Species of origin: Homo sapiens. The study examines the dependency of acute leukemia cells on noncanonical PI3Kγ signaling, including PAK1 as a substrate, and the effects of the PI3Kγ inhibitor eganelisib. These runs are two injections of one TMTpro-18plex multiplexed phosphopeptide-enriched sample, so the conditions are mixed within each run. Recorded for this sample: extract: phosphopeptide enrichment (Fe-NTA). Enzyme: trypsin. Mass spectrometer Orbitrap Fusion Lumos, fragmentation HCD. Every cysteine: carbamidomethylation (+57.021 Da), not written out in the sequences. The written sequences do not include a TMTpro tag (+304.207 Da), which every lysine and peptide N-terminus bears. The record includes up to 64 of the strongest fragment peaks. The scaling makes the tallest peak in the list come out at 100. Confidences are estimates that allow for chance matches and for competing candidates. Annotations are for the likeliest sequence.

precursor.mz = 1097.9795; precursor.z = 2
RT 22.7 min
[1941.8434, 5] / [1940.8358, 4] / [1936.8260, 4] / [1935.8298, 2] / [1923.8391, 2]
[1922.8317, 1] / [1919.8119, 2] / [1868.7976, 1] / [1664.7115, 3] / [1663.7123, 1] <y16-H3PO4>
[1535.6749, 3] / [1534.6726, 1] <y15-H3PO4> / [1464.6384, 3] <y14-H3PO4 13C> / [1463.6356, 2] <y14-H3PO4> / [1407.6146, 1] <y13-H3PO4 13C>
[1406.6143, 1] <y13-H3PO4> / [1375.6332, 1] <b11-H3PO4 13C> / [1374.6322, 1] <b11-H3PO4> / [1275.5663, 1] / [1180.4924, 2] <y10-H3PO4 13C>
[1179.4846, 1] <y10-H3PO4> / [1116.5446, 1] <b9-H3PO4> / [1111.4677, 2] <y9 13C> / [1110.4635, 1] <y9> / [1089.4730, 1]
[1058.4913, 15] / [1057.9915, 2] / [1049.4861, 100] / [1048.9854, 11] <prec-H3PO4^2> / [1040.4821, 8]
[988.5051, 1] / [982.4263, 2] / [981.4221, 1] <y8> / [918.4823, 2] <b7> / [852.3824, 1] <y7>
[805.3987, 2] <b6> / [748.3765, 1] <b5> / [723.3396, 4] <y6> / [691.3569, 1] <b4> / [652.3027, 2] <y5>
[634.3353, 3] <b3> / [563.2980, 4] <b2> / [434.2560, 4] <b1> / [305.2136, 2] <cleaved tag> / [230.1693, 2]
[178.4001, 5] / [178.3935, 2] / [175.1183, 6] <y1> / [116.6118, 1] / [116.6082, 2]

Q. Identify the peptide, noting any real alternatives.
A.
- EEAGGGIS(ph)EEEAAQYDR (99%)

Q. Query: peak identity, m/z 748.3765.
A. The signal at m/z 748.3765 is annotated b5: the first 5 residues (EEAGG), charge 1+.

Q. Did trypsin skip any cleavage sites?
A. None were missed.

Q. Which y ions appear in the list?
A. y1, y5, y6, y7, y8 and y9.